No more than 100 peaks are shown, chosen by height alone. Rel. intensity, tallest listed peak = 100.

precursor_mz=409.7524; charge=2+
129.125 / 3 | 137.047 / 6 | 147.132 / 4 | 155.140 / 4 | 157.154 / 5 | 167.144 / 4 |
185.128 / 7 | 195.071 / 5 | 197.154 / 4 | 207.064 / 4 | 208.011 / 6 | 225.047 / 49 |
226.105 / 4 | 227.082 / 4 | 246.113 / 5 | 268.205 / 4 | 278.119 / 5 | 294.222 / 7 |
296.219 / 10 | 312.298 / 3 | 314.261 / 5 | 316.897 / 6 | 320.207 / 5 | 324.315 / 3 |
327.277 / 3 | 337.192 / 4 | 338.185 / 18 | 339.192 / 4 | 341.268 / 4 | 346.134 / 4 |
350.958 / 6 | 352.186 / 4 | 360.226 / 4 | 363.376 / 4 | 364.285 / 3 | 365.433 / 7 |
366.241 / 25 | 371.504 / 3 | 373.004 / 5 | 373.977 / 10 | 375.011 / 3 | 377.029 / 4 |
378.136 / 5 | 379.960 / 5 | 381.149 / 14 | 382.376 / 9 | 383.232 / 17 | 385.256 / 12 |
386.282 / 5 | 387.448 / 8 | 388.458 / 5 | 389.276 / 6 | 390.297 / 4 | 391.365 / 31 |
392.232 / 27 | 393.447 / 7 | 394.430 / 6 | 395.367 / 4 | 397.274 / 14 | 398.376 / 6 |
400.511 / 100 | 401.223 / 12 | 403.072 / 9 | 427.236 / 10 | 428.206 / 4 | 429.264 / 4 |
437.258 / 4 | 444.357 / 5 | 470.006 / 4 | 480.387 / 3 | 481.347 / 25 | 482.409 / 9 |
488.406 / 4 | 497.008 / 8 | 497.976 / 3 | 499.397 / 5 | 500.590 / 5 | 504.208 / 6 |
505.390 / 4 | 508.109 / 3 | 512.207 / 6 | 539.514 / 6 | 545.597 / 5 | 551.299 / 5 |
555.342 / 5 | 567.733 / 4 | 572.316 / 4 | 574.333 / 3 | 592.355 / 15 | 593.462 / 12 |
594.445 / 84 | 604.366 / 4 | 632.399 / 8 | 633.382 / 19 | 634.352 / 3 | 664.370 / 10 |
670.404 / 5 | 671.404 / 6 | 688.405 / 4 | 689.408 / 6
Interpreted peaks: y2 +IK[Label:13C(6)15N(2)] (268.205); y6++ (366.241); b3 +SHL (338.185); b4 +V (437.258); b5 +N (551.299); b6 +I (664.370); b3 M+1 (339.192)
Putative IDs:
* SHLVNIK[Label:13C(6)15N(2)]: moderate

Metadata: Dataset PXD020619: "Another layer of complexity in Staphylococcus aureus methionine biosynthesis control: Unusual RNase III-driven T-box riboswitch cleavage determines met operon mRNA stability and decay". Species of origin: Staphylococcus aureus subsp. aureus str. Newman. The digestion used trypsin. Spectra were acquired by CID fragmentation.